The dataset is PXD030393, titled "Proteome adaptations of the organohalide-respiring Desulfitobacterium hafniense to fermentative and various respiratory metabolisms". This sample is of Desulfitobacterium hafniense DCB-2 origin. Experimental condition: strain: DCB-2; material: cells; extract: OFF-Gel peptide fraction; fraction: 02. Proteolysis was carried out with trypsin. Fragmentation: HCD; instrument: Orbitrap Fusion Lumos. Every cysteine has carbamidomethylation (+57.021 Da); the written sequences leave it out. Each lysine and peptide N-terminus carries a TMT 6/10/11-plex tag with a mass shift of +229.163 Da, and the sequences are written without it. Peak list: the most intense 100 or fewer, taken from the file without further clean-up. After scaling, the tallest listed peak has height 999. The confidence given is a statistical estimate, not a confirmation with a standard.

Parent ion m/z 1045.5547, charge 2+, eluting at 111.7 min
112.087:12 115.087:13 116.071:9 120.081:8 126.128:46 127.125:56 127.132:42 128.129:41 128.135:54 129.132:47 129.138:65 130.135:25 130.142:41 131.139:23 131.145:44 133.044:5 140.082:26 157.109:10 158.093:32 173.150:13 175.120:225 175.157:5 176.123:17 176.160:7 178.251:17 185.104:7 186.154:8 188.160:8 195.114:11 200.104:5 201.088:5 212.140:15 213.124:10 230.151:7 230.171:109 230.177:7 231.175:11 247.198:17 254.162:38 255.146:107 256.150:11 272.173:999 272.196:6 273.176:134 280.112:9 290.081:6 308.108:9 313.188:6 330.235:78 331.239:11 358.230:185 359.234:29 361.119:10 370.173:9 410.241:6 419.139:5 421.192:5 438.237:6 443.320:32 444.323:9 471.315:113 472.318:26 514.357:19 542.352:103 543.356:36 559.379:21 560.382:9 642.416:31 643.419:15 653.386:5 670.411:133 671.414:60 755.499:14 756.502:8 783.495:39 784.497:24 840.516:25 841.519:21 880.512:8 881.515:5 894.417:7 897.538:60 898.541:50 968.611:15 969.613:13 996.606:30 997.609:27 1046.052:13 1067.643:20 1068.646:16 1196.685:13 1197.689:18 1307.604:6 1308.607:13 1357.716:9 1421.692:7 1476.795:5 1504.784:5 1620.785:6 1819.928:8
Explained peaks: 175.120 is y1+ +R; 272.173 is y2+ +P; 894.417 is y7+; 1307.604 is y12+; 358.230 is b1+ +Q; 471.315 is b2+ +L; 542.352 is b3+ +A; 670.411 is b4+ +Q; 783.495 is b5+ +L; 840.516 is b6+ +G; 897.538 is b7+ +G; 996.606 is b8+ +V; 1067.643 is b9+ +A; 1196.685 is b10+ +E; 157.109 is y1-H2O+; 158.093 is y1-NH3+; 254.162 is y2-H2O+; 255.146 is y2-NH3+; 370.173 is y3-NH3+; 653.386 is b4-NH3+; 880.512 is b7-NH3+; 330.235 is a1+; 443.320 is a2+; 514.357 is a3+; 642.416 is a4+; 755.499 is a5+; 968.611 is a8+; 200.104 is int. AQ; 201.088 is int. AE; 280.112 is int. CF-CO; 290.081 is int. EC; 308.108 is int. CF; 313.188 is int. LAQ; 361.119 is int. AEC; 421.192 is int. CFL; 112.087 is R-NH3 immonium; 120.081 is F immonium; 133.044 is C(cam) immonium; 230.171 is tag ion; 126.128 is tag reporter; 127.125 is tag reporter; 127.132 is tag reporter; 128.129 is tag reporter; 128.135 is tag reporter; 129.132 is tag reporter; 129.138 is tag reporter; 130.135 is tag reporter; 130.142 is tag reporter; 131.139 is tag reporter; 131.145 is tag reporter; 176.123 is y1+ iso1; 231.175 is tag ion iso1; 256.150 is y2-NH3+ iso1; 273.176 is y2+ iso1; 331.239 is a1+ iso1; 359.234 is b1+ iso1; 444.323 is a2+ iso1; 472.318 is b2+ iso1; 543.356 is b3+ iso1; 643.419 is a4+ iso1; 671.414 is b4+ iso1; 756.502 is a5+ iso1; 784.497 is b5+ iso1; 841.519 is b6+ iso1; 881.515 is b7-NH3+ iso1; 898.541 is b7+ iso1; 969.613 is a8+ iso1; 997.609 is b8+ iso1; 1068.646 is b9+ iso1; 1197.689 is b10+ iso1
ID: QLAQLGGVAECFLSDPR (99%)
Modifications: only the fixed ones; Formula: C88[13C]4H149N24[15N]O28S; Monoisotopic mass: 2089.0829 Da; Intensity explained: 92%; Bonds covered: 12 of 16; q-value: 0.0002; Protein: Precorrin-8X methylmutase CbiC/CobH (Dhaf_1303, B8G241); Residues: 86-102; Species: Desulfitobacterium hafniense; Residues whose order the peaks leave open: C11-D15